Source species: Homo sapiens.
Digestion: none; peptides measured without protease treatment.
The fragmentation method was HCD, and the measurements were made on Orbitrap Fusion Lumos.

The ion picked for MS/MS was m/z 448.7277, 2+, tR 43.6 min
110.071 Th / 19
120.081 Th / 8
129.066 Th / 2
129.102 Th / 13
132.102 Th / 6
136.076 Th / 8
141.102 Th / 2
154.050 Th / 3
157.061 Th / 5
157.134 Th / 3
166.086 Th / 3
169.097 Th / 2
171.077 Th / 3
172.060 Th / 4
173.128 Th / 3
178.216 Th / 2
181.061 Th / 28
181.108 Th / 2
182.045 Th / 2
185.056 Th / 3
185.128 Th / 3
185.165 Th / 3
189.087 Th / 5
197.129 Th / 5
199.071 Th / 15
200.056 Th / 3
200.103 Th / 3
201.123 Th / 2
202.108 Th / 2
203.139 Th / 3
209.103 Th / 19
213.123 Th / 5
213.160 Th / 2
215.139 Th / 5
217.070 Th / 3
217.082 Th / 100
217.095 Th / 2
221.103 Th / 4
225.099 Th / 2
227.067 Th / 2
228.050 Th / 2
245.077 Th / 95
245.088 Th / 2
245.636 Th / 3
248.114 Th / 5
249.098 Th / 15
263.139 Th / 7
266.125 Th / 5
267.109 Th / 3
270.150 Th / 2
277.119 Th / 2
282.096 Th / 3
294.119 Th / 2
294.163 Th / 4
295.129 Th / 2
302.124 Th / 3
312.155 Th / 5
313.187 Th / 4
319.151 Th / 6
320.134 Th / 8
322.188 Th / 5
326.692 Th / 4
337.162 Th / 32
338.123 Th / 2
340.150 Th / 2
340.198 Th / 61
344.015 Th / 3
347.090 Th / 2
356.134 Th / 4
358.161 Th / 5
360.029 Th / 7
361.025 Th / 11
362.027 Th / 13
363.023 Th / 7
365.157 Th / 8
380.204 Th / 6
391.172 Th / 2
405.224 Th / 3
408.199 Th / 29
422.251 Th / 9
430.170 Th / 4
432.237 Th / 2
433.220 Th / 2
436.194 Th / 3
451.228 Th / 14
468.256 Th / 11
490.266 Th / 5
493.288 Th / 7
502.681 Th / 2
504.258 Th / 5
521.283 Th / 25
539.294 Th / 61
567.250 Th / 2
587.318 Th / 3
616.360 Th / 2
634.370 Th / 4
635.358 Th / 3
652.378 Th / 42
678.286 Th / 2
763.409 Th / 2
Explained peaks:
217.082: a2
245.077: b2
539.294: y5
340.198: y3
652.378: y6
337.162: int. AQH
408.199: int. AQHA
110.071: Imm-H
209.103: int. HA
451.228: y4-NH3
468.256: y4
132.102: y1
358.161: b3
266.125: int. QH
322.188: y3-H2O
326.692: y6++
313.187: int. IAQ
185.128: y2-H2O
203.139: y2
200.103: int. AQ
340.150: b3-H2O
270.150: y5++
181.108: int. HA-CO
227.067: b2-H2O
763.409: y7-H2O
Potential peptides:
* DEIAQHAL | 0.99
Mods: none
Share of listed intensity explained: 59%
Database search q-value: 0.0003
Source protein: Mitochondrial disaggregase (CLPB, Q9H078)
Protein positions: 500-507
Taxon: Homo sapiens